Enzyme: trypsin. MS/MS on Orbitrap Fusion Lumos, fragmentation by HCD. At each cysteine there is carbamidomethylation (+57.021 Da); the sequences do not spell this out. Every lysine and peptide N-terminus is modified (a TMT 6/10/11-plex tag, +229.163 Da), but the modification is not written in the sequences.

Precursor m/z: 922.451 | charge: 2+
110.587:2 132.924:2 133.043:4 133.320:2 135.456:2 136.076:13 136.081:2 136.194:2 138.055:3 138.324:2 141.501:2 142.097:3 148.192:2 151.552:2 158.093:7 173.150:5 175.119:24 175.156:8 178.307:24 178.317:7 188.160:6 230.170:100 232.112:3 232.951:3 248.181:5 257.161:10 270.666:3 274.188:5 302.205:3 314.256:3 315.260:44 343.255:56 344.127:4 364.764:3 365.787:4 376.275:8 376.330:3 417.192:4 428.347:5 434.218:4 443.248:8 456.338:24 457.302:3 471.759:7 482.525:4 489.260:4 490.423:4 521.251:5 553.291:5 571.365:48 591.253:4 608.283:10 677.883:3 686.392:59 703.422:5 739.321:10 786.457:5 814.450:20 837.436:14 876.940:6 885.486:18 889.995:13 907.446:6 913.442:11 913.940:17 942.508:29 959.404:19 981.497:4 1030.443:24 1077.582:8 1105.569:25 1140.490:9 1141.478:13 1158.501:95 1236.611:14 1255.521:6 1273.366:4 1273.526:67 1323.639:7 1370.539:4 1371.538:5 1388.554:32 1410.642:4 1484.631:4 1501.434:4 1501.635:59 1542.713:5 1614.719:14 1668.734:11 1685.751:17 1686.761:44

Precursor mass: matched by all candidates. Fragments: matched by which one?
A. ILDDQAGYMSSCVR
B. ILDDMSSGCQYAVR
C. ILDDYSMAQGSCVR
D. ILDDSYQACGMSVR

Selected: A, ILDDQAGYMSSCVR.

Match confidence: 99%
Annotated peaks: 133.043: immonium C(cam) | 136.076: immonium Y | 158.093: y1-NH3 | 175.119: y1 | 230.170: whole tag | 257.161: y2-NH3 | 274.188: y2 | 315.260: a1 | 343.255: b1 | 417.192: y3-NH3 | 428.347: a2 | 434.218: y3 | 456.338: b2 | 521.251: y4 | 571.365: b3 | 591.253: y5-NH3 | 608.283: y5 | 686.392: b4 | 739.321: y6 | 786.457: a5 | 814.450: b5 | 885.486: b6 | 913.442: precursor-H2O++ | 913.940: precursor-NH3++ | 942.508: b7 | 959.404: y8 | 1030.443: y9 | 1077.582: a8 | 1105.569: b8 | 1140.490: y10-H2O | 1141.478: y10-NH3 | 1158.501: y10 | 1236.611: b9 | 1255.521: y11-H2O | 1273.526: y11 | 1323.639: b10 | 1370.539: y12-H2O | 1371.538: y12-NH3 | 1388.554: y12 | 1501.635: y13